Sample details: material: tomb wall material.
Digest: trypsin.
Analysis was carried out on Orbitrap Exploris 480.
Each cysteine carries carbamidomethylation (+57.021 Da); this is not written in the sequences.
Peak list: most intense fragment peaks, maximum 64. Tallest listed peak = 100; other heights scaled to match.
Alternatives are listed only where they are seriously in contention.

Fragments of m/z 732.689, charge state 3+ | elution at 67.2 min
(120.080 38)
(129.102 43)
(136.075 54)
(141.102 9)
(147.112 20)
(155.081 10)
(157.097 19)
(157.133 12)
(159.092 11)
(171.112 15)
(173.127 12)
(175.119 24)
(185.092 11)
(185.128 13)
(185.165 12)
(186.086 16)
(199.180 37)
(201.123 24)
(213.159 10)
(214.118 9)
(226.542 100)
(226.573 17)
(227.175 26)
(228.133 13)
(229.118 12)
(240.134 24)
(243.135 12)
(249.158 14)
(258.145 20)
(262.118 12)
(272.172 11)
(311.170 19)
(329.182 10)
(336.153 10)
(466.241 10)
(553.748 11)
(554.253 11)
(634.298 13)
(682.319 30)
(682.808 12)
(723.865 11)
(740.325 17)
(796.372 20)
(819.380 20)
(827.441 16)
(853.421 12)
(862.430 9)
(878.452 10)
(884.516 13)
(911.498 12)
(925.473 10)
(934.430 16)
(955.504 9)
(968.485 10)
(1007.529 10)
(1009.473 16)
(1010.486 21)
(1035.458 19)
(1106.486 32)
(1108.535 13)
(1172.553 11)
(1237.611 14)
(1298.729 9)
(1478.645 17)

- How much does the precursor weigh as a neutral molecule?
  Result 2195.045 Da; calc: (m/z − 1.00728) × 3.

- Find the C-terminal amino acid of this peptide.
  R, that is, arginine.

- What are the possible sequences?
  1. GVTAYIIDTGVATDHSEFSGR 0.99

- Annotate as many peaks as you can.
  - 175.119: y1
- 466.241: y4
- 682.319: y6
- 819.380: y7
- 1035.458: y9
- 1106.486: y10
- 553.748: y10 2+
- 1478.645: y14
- 796.372: y15 2+
- 157.097: b2
- 258.145: b3
- 329.182: b4
- 240.134: b3-H2O
- 311.170: b4-H2O
- 129.102: a2
- 228.133: int(GVA)
- 336.153: int(TAY)
- 120.080: immonium F
- 136.075: immonium Y
- 554.253: y10 2+ isotope

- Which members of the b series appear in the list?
  b2, b3 and b4.

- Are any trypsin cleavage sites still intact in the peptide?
  Missed cleavages: none.

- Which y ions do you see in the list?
  y1, y4, y6, y7, y9, y10, y14 and y15.

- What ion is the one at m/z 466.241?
  m/z 466.241 represents y4, namely the last 4 residues (FSGR), charge 1+.